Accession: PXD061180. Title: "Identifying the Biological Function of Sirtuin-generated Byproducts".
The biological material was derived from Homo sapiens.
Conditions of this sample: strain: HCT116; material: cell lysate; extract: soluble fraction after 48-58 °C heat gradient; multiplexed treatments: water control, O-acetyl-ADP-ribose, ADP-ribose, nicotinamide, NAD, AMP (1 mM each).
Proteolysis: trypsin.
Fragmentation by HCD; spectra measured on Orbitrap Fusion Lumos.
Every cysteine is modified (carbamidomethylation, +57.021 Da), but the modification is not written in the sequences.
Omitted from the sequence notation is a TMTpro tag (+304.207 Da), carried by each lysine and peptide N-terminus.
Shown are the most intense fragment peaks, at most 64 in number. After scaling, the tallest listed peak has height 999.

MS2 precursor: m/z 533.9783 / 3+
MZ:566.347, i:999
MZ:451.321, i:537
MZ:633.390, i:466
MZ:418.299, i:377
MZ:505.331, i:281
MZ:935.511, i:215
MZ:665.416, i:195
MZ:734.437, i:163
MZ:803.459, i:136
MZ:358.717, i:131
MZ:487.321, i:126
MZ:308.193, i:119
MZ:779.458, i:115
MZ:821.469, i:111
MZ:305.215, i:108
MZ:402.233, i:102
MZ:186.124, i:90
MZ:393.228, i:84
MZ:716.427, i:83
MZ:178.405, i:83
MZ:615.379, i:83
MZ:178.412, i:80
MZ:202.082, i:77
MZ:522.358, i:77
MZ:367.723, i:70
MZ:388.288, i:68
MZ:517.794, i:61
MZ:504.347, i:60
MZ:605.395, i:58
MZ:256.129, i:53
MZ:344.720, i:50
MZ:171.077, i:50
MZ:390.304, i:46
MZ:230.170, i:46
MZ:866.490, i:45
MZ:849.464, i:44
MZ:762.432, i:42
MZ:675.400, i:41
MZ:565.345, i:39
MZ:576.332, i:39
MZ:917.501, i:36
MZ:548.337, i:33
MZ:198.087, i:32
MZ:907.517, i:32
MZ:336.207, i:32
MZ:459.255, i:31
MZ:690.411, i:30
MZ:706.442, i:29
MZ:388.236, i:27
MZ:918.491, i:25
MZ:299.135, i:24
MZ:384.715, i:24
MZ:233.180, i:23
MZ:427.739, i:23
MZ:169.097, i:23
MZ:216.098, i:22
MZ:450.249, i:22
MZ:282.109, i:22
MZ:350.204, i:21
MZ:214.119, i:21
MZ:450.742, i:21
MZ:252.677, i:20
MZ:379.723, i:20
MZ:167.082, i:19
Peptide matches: {"LSQTSNVDK": "99%"}
Modified residues: only the fixed ones
Molecular formula: C56[13C]14H120N14[15N]4O23
Monoisotopic mass: 1598.9125 Da
Error: +0.4 ppm
Backbone bonds with an ion: 8 of 8
Protein match: Proliferating cell nuclear antigen (PCNA, P12004)
Location: 182-190
Measured neutral mass: 1598.913 Da
Order not fixed by the main ion series: none
Fragment assignments: y1 +K 451.321, y2 +D 566.347, y3 +V 665.416, y4 +N 779.458, y5 +S 866.490, b1 +L 418.299, b2 +S 505.331, b3 +Q 633.390, b4 +T 734.437, b5 +S 821.469, b6 +N 935.511, y2-18 548.337, y4-17 762.432, y5-17 849.464, b2-18 487.321, b3-18 615.379, b4-18 716.427, b5-18 803.459, b6-18 917.501, b6-17 918.491, a1 390.304, a3 605.395, a4 706.442, a6 907.517, int(NV-28) 186.124, int(SQ-18) 198.087, int(SN) 202.082, int(NV) 214.119, int(SQ) 216.098, whole tag 305.215